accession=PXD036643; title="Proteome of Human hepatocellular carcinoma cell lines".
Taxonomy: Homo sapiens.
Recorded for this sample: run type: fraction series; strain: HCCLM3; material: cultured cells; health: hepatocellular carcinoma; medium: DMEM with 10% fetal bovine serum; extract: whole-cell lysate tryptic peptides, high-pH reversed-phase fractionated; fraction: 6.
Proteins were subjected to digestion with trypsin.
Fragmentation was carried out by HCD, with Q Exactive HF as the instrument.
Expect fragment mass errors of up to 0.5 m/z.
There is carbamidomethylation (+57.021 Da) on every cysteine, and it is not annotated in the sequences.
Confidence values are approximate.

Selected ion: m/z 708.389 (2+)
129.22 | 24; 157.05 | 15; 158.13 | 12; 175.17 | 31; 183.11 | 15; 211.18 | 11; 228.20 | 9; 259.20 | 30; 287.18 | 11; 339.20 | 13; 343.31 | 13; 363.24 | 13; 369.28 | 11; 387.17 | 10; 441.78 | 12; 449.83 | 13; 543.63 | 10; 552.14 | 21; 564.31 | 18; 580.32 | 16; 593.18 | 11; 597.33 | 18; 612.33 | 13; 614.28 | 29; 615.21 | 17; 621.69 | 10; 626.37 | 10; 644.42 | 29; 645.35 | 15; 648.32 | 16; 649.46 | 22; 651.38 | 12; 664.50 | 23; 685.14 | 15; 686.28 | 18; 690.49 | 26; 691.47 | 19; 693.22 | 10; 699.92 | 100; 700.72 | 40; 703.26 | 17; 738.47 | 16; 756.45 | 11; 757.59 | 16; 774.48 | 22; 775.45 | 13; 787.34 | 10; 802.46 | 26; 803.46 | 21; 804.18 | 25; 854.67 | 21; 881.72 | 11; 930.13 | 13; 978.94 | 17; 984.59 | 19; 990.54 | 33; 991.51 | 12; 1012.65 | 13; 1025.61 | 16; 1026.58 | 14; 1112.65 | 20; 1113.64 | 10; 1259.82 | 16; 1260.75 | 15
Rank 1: RFSPSQVPIQTR
Assignment confidence: 99%
Other candidates: n/a
Mods: none | Calculated monoisotopic mass: 1414.7681 Da | Measured neutral mass: 1414.763 Da | Order not fixed by the main ion series: P4-Q6, P8-I9, Q10-T11
Identified fragments: a1 = 129.22, y1-H2O = 157.05, y1 = 175.17, y2-NH3 = 259.20, b2-NH3 = 287.18, a3 = 363.24, y5-NH3 = 597.33, y5 = 614.28, b6-NH3 = 686.28, b6 = 703.26, a7 = 774.48, b7 = 802.46, a9 = 984.59, b9 = 1012.65, y9 = 1025.61, y10 = 1112.65, y10+i = 1113.64, y11 = 1259.82, y11+i = 1260.75